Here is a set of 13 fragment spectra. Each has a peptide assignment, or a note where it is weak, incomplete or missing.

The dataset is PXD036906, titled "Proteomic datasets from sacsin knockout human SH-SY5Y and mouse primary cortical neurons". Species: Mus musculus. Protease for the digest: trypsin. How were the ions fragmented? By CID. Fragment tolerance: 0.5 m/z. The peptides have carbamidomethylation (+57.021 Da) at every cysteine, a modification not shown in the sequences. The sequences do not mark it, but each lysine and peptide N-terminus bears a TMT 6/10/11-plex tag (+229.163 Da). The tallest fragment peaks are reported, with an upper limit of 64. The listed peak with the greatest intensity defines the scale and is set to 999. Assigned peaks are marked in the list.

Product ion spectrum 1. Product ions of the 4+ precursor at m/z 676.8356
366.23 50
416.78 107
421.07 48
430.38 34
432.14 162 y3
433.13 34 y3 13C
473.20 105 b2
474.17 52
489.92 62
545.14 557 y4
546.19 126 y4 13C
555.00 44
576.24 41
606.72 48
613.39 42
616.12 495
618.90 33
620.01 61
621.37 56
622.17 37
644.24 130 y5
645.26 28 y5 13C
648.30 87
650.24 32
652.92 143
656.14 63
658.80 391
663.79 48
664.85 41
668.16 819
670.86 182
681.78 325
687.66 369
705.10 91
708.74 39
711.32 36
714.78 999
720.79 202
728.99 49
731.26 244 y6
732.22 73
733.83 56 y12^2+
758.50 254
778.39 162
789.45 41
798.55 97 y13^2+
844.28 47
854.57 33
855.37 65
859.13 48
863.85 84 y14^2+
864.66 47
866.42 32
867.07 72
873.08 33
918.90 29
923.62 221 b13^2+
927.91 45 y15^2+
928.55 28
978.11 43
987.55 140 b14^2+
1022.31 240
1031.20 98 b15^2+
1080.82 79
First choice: NELTYQMEQDHNLQSVLQER [firm]

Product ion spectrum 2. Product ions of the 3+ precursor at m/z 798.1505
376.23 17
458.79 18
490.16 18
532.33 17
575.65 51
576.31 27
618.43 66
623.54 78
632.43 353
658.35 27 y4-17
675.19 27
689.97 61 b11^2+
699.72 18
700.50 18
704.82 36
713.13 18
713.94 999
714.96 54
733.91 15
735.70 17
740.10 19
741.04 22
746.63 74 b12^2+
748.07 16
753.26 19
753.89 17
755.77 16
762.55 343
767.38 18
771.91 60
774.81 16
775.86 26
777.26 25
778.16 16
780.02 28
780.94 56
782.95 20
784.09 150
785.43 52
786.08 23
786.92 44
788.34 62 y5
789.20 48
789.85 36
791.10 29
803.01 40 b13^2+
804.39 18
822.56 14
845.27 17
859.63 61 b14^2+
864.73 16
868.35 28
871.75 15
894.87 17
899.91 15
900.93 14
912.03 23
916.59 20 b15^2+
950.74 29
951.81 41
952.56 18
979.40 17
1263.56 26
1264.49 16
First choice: GVFGGLYTLQLLLLNANK [good]

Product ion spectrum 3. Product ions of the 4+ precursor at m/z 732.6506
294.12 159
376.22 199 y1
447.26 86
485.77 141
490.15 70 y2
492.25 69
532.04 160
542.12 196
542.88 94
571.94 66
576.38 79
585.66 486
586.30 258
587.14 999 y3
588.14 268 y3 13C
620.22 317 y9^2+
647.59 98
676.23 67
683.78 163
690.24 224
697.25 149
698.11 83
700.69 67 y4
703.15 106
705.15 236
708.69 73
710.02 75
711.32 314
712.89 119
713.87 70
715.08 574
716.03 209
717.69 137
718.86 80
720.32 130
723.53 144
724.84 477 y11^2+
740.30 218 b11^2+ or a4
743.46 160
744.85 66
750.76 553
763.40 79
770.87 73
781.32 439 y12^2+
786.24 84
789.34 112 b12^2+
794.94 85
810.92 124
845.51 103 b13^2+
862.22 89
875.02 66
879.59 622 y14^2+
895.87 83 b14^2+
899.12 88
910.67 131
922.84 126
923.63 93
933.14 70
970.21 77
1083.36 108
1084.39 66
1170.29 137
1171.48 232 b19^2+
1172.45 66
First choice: VFEYMALSPVIPLTGGYCIPNK [firm]

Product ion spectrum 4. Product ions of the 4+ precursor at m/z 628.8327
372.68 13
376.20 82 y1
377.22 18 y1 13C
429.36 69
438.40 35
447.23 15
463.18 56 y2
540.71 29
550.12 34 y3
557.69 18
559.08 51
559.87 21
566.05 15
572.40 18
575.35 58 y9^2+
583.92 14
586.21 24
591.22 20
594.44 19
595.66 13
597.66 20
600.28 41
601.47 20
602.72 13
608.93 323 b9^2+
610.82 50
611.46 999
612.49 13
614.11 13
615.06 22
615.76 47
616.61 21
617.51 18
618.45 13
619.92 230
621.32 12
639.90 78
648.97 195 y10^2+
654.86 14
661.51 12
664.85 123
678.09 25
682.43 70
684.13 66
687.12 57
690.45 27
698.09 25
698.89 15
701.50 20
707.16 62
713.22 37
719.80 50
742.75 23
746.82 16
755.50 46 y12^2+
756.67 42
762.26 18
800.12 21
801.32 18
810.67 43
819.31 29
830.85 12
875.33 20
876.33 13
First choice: IGNFTIQNVFPQSDGDSSK [firm]

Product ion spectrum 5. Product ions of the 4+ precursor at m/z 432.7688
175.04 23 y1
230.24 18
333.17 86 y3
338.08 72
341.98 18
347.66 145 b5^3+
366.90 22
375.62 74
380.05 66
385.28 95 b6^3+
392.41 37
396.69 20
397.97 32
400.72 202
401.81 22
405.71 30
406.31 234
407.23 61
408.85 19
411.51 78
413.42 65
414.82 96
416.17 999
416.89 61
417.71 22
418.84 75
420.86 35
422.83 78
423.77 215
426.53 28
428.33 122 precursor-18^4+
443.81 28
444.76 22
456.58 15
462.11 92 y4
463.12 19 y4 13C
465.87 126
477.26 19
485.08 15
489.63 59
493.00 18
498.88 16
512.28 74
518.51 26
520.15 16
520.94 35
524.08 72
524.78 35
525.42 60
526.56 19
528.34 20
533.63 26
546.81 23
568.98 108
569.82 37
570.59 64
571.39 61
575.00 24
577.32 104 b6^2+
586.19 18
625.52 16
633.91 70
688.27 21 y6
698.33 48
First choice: KRPAELLEASR [firm]

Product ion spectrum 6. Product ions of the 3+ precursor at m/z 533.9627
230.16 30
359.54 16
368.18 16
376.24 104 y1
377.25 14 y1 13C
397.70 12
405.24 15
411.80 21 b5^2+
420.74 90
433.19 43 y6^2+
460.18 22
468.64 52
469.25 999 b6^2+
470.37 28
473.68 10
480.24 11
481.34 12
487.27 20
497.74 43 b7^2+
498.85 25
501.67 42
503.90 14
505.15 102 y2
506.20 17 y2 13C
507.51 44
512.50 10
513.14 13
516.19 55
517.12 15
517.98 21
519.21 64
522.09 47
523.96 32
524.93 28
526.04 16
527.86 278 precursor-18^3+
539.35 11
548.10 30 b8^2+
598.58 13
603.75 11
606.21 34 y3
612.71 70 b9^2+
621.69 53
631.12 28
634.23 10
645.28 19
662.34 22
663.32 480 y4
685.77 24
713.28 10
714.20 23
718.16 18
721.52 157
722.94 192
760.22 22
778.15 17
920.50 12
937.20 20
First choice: RYVSSDGTEK [firm]

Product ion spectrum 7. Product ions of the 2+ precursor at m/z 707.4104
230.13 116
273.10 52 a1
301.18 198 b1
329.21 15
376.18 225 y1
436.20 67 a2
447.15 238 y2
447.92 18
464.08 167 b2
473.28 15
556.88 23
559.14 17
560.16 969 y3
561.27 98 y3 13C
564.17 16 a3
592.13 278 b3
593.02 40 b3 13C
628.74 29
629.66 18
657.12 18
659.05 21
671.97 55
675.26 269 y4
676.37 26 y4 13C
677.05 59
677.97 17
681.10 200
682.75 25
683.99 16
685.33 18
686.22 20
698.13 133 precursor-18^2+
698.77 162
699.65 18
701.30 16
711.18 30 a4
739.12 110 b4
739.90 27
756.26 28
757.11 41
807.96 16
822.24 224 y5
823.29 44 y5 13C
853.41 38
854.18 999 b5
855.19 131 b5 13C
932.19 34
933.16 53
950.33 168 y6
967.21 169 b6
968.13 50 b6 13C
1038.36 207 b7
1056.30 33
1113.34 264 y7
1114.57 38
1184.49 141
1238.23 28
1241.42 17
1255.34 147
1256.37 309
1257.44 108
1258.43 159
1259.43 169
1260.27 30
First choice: AYQFDIAK [firm]

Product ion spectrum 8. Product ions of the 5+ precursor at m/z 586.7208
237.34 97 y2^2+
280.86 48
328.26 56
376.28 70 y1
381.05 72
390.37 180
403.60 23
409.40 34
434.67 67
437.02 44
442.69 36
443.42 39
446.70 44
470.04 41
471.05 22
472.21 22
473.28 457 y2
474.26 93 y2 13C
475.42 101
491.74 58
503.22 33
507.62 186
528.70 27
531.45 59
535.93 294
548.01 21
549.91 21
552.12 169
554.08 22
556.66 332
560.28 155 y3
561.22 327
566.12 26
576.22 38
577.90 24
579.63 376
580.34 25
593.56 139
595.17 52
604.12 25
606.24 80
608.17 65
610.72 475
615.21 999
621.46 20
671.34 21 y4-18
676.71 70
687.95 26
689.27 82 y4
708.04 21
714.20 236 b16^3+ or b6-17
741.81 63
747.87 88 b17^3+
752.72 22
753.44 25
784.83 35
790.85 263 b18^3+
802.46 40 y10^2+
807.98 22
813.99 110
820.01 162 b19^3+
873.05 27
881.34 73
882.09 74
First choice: RGGSGSHNWGTVKDELTESPK [firm]

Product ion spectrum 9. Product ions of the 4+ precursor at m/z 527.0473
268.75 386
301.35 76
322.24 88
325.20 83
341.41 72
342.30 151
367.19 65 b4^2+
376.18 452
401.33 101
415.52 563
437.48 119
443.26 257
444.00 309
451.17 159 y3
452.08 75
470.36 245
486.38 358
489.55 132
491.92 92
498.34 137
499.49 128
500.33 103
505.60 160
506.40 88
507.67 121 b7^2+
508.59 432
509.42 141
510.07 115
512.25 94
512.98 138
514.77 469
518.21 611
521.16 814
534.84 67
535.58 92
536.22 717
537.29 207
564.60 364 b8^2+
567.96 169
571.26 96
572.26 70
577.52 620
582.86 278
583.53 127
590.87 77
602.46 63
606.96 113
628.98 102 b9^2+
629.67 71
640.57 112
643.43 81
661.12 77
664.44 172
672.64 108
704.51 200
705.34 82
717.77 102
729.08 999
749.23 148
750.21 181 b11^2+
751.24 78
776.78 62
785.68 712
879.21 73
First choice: FAERPALLELERFER [good]

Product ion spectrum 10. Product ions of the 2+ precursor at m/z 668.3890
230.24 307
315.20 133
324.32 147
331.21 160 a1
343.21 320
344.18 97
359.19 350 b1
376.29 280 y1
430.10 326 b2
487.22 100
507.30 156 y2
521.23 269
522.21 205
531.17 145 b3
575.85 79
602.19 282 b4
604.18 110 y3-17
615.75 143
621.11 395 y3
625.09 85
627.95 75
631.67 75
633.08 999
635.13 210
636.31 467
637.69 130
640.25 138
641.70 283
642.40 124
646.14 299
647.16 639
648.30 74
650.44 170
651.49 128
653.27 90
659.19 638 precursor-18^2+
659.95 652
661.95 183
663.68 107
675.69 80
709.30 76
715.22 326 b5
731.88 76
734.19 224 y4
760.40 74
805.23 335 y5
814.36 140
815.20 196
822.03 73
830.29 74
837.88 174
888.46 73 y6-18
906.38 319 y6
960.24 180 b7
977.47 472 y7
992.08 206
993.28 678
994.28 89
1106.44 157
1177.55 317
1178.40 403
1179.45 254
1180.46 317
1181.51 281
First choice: EATAINMK [firm]

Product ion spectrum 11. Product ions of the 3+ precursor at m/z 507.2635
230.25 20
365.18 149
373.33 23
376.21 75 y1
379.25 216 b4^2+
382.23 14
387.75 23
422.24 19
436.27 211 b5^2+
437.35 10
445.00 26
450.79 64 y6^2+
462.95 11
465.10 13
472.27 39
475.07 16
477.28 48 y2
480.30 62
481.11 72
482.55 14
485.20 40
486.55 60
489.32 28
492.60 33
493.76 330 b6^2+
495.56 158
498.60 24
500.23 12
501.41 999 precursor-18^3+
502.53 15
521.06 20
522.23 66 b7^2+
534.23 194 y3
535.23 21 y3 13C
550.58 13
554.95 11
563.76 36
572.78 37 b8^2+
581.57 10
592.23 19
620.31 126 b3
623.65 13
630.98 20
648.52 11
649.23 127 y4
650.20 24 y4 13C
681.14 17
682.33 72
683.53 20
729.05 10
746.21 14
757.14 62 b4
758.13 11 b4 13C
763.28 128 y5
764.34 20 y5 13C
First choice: MCVHNDGTK [firm]

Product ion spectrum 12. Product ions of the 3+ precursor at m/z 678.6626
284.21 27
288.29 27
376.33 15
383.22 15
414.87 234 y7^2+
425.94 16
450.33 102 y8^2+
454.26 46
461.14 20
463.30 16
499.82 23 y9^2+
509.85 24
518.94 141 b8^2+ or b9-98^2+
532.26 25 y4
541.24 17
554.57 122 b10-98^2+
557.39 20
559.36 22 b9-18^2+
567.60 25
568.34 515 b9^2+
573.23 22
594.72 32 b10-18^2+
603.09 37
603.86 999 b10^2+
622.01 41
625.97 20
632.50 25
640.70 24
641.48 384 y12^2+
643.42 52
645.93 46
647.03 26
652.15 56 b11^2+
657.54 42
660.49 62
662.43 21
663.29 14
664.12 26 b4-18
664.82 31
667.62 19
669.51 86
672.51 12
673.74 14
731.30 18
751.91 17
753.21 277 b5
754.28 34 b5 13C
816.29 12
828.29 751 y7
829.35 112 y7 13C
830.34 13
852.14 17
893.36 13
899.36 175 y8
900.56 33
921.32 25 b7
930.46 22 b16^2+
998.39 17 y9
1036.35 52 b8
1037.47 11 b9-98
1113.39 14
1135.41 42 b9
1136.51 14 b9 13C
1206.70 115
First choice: STS[Phospho]PAPADVAPAQEDLR [fair]; ST[Phospho]SPAPADVAPAQEDLR [speculative]; S[Phospho]TSPAPADVAPAQEDLR [speculative]
The fragments leave the site open.

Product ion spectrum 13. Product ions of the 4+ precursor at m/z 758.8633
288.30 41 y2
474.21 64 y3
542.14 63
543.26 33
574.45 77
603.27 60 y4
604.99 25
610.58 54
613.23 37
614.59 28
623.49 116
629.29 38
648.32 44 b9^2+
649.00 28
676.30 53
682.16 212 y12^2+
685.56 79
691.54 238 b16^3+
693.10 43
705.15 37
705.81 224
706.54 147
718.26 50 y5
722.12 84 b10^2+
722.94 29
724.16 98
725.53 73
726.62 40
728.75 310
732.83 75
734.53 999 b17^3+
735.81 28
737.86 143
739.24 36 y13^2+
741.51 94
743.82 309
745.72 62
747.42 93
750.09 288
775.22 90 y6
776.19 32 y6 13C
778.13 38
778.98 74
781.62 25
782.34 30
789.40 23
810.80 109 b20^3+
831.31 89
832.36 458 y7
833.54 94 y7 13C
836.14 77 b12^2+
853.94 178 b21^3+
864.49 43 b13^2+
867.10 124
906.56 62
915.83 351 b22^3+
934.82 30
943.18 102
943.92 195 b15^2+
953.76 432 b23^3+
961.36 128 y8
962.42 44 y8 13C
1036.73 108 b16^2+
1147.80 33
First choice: HVTENRDDVFLDGTGWEGGDEWIR [firm]